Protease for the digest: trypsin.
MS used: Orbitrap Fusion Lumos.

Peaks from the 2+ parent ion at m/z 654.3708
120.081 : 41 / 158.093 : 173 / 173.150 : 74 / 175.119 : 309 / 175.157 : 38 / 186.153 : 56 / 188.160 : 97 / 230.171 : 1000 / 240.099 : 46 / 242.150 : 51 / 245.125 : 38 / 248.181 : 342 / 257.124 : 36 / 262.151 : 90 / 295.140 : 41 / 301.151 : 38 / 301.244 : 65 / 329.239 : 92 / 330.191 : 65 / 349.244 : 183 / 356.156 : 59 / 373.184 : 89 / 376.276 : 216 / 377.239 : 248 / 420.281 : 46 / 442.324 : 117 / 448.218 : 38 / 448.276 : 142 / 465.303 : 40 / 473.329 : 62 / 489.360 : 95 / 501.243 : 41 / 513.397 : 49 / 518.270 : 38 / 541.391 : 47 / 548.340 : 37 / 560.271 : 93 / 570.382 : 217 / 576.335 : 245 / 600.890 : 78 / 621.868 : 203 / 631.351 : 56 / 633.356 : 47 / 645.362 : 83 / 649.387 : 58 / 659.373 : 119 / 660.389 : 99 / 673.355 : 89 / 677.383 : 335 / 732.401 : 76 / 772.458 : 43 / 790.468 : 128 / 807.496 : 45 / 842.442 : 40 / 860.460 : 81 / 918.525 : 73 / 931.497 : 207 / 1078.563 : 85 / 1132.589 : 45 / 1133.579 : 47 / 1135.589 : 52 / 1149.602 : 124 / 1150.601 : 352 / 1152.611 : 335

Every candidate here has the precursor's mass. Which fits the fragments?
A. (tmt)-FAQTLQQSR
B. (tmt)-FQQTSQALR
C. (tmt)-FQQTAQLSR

Candidate A, (tmt)-FAQTLQQSR. Matching b and y ions: 13 for A, 4 for B and 5 for C.

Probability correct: 99%
Labelled peaks:
ion	m/z
cleaved tag	230.171
b4	677.383
y1	175.119
b1	377.239
b3	576.335
y8	931.497
a1	349.244
y1-NH3	158.093
b2	448.276
b5	790.468
b4-H2O	659.373
y2	262.151
y3-NH3	373.184
precursor-H2O²⁺	645.362
y7	860.460
y6	732.401
b6	918.525
a4	649.387
y5	631.351
a2	420.281
b5-H2O	772.458
y4-NH3	501.243
imm. F	120.081
y7-H2O	842.442
y2-NH3	245.125
int AQT	301.151
y4	518.270
a3	548.340